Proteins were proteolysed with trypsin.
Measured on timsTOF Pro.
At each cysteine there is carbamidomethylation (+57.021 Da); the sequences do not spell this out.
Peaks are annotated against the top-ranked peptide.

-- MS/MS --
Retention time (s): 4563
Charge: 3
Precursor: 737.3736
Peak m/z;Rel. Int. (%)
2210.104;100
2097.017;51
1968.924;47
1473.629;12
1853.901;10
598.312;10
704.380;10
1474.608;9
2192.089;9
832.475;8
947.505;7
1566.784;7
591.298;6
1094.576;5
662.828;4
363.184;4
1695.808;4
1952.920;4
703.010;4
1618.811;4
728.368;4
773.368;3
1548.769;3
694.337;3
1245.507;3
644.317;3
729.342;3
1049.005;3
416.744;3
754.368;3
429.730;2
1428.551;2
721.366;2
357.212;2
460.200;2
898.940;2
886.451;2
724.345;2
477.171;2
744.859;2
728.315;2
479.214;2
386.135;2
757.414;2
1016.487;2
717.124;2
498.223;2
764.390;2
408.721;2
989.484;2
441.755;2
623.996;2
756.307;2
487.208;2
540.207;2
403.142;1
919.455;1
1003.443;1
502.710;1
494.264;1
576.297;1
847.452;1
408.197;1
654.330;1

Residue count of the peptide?
19 amino acid residues.

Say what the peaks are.
357.212 -> b3+, 363.184 -> y3+, 403.142 -> internal DGTE, 416.744 -> y7++, 460.200 -> y4-H2O+, 591.298 -> y5+, 598.312 -> y10++, 644.317 -> b6+, 654.330 -> y11-NH3++, 662.828 -> y11++, 704.380 -> y6+, 744.859 -> b13-H2O++, 757.414 -> b7+, 832.475 -> y7+, 886.451 -> b8+, 898.940 -> y15++, 947.505 -> y8+, 1049.005 -> y18++, 1094.576 -> y9+, 1548.769 -> y13-H2O+, 1566.784 -> y13+, 1695.808 -> y14+, 1853.901 -> y16+, 1968.924 -> y17+, 2097.017 -> y18+, 2210.104 -> precursor+

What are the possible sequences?
LKDGTELEETFDKIIDESK, probability 99%